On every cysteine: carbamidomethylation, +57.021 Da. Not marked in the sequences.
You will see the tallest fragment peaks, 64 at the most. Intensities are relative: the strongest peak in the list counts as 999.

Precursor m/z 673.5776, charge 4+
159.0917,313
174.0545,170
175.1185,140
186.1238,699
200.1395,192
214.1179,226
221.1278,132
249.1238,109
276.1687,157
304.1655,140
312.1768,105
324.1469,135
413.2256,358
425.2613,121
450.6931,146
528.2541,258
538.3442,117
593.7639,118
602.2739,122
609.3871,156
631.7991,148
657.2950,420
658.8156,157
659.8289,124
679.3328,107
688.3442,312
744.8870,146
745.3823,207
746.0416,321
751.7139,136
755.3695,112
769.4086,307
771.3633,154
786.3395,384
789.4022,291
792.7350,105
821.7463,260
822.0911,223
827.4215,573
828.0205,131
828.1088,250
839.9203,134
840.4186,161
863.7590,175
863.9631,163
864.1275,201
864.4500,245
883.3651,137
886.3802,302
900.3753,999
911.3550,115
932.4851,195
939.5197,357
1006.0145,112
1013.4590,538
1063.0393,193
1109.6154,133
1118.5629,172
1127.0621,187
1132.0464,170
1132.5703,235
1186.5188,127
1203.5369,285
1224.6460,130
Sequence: GIWHNYDKTFLIW(kyn)INEEDHTR - 0.90
Molecular formula: C123H175N33O36; Cleavages seen: 13 of 20; Organism: Mus musculus; Residues whose order the peaks leave open: G1-Y6, K8-F10
Fragment ions: 175.12 (y1+) | 276.17 (y2+) | 413.23 (y3+) | 528.25 (y4+) | 657.30 (y5+) | 786.34 (y6+) | 900.38 (y7+) | 450.69 (y7++) | 1013.46 (y8+) | 1203.54 (y9+) | 602.27 (y9++) | 658.82 (y10++) | 771.36 (b6+) | 886.38 (b7+) | 631.80 (b10++) | 688.34 (b11++) | 744.89 (b12++) | 839.92 (b13++) | 883.37 (y7-NH3+) | 1186.52 (y9-NH3+) | 593.76 (y9-NH3++) | 679.33 (b11-H2O++) | 221.13 (int(TF-CO)) | 249.12 (int(TF)) | 304.17 (int(IW(kyn))) | 324.15 (int(WH)) | 159.09 (imm. W) | 745.38 (b12++ 13C) | 840.42 (b13++ 13C)

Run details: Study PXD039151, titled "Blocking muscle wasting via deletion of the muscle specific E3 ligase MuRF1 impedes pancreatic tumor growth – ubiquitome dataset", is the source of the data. In terms of species, the sample is from Mus musculus. Protease used: trypsin. These are HCD spectra acquired on Orbitrap Fusion Lumos.